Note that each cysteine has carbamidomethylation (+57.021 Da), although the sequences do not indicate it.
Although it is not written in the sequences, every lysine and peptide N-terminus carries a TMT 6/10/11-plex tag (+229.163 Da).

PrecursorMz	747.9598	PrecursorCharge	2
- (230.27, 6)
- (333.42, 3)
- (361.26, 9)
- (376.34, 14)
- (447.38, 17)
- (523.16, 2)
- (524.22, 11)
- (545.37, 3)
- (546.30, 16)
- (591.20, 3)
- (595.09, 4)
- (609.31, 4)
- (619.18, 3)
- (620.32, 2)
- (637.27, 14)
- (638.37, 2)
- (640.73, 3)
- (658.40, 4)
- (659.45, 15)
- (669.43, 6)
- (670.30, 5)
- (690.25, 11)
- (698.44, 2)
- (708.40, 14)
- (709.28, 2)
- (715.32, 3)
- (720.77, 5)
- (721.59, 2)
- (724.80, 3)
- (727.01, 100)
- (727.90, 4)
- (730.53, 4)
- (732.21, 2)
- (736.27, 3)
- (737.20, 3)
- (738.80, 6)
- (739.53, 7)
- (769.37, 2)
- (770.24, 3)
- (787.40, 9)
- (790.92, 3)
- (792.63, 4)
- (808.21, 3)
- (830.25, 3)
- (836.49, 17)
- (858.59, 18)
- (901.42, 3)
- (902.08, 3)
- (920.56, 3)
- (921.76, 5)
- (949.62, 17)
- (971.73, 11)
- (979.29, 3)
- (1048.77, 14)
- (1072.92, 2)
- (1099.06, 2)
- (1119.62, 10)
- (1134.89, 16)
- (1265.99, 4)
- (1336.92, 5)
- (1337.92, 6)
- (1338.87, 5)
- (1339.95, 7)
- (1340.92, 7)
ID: MYLAQLVAK
Match probability: 99%
Mods: only the fixed ones; Chemical formula: C64[13C]8H121N13[15N]2O16S; Calculated mass: 1493.9046 Da; Mass error: +0.3 ppm; Explained intensity: 48%; Organism: Paratrimastix pyriformis; Measured neutral mass: 1493.905 Da
Peaks accounted for:
- (230.27, 6) [unknown]
- (333.42, 3) [unknown]
- (361.26, 9) [b1]
- (376.34, 14) [y1]
- (447.38, 17) [y2]
- (523.16, 2) [unknown]
- (524.22, 11) [b2]
- (545.37, 3) [unknown]
- (546.30, 16) [y3]
- (591.20, 3) [unknown]
- (595.09, 4) [unknown]
- (609.31, 4) [a3]
- (619.18, 3) [unknown]
- (620.32, 2) [unknown]
- (637.27, 14) [b3]
- (638.37, 2) [b3 13C]
- (640.73, 3) [unknown]
- (658.40, 4) [unknown]
- (659.45, 15) [y4]
- (669.43, 6) [unknown]
- (670.30, 5) [unknown]
- (690.25, 11) [b4-H2O]
- (698.44, 2) [unknown]
- (708.40, 14) [b4]
- (709.28, 2) [b4 13C]
- (715.32, 3) [unknown]
- (720.77, 5) [unknown]
- (721.59, 2) [unknown]
- (724.80, 3) [unknown]
- (727.01, 100) [unknown]
- (727.90, 4) [unknown]
- (730.53, 4) [unknown]
- (732.21, 2) [unknown]
- (736.27, 3) [unknown]
- (737.20, 3) [unknown]
- (738.80, 6) [unknown]
- (739.53, 7) [unknown]
- (769.37, 2) [unknown]
- (770.24, 3) [unknown]
- (787.40, 9) [y5]
- (790.92, 3) [unknown]
- (792.63, 4) [unknown]
- (808.21, 3) [unknown]
- (830.25, 3) [unknown]
- (836.49, 17) [b5]
- (858.59, 18) [y6]
- (901.42, 3) [unknown]
- (902.08, 3) [unknown]
- (920.56, 3) [unknown]
- (921.76, 5) [unknown]
- (949.62, 17) [b6]
- (971.73, 11) [y7]
- (979.29, 3) [unknown]
- (1048.77, 14) [b7]
- (1072.92, 2) [unknown]
- (1099.06, 2) [unknown]
- (1119.62, 10) [b8]
- (1134.89, 16) [y8]
- (1265.99, 4) [unknown]
- (1336.92, 5) [unknown]
- (1337.92, 6) [unknown]
- (1338.87, 5) [unknown]
- (1339.95, 7) [unknown]
- (1340.92, 7) [unknown]

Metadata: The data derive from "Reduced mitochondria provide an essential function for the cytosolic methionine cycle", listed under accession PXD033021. organism=Paratrimastix pyriformis. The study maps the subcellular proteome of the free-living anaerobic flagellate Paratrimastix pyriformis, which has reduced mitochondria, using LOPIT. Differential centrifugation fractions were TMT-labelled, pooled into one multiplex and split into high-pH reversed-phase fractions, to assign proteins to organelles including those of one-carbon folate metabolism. Protease: trypsin. Measured on Orbitrap Fusion (CID). Fragments were measured at unit resolution, so match them within 0.5 m/z.